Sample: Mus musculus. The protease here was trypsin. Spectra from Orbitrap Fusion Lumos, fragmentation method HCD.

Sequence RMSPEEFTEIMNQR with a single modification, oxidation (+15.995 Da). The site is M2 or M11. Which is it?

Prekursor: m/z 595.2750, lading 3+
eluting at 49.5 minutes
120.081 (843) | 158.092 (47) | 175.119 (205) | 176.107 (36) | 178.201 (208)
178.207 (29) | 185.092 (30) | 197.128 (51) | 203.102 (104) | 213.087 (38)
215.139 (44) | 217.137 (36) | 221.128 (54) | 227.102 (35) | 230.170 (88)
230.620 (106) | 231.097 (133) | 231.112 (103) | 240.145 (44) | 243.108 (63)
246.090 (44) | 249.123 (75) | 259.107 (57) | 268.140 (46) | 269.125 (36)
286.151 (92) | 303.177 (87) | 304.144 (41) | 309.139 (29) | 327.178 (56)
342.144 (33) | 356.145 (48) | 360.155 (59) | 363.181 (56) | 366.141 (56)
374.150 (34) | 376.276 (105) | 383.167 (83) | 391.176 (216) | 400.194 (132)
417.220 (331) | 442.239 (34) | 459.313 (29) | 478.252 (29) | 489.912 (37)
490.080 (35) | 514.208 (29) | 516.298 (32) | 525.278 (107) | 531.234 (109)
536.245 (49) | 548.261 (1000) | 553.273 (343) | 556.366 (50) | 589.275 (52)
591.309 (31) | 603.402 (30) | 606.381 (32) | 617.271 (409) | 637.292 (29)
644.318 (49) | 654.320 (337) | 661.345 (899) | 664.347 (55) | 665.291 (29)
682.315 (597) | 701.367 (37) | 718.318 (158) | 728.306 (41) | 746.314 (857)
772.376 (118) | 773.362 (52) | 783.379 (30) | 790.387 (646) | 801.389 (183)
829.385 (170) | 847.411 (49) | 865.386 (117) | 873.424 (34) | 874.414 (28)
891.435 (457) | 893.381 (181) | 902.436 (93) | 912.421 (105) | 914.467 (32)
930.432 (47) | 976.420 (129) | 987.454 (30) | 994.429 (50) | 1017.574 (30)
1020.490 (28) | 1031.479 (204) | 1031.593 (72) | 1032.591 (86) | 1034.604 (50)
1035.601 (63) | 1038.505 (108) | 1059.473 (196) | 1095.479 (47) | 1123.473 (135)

Putting the modification on M2 matches y4 at 548.261, y5 at 661.345 and b6 at 746.314; putting it on M11 does not. The modification lies on M2, hence RM(+15.99)SPEEFTEIMNQR.

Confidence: firm, 99%
Annotation:
* 548.26 = y4
* 661.35 = y5
* 746.31 = b6
* 120.08 = imm(F)
* 790.39 = y6
* 682.32 = b6-64
* 891.44 = y7
* 617.27 = b5
* 553.27 = b5-64
* 417.22 = y3
* 391.18 = b3
* 175.12 = y1
* 1059.47 = b9-64
* 893.38 = b7
* 829.39 = b7-64
* 718.32 = a6
* 1123.47 = b9
* 231.10 = int(TE)
* 400.19 = y3-17
* 976.42 = b8-18
* 772.38 = y6-18
* 865.39 = a7
* 531.23 = y4-17
* 1038.51 = y8
* 203.10 = int(TE-28)
* 231.11 = int(FT-18)
* 286.15 = y2-17
* 303.18 = y2
* 249.12 = int(FT)
* 243.11 = int(NQ)
* 363.18 = a3
* 327.18 = b3-64
* 221.13 = int(FT-28)
* 589.28 = prec-18^3+
* 773.36 = y6-17
* 994.43 = b8
* 644.32 = y5-17
* 356.15 = int(PEE)
* 158.09 = y1-17
* 930.43 = b8-64
* 1095.48 = a9
* 246.09 = int(MN)
* 240.15 = b2-64
* 728.31 = b6-18
* 304.14 = b2
* 213.09 = int(TE-18)
* 227.10 = int(PE)
* 873.42 = y7-18
* 374.15 = b3-17
* 185.09 = int(SP)
* 309.14 = b5^2+
* 874.41 = y7-17
* 1020.49 = y8-18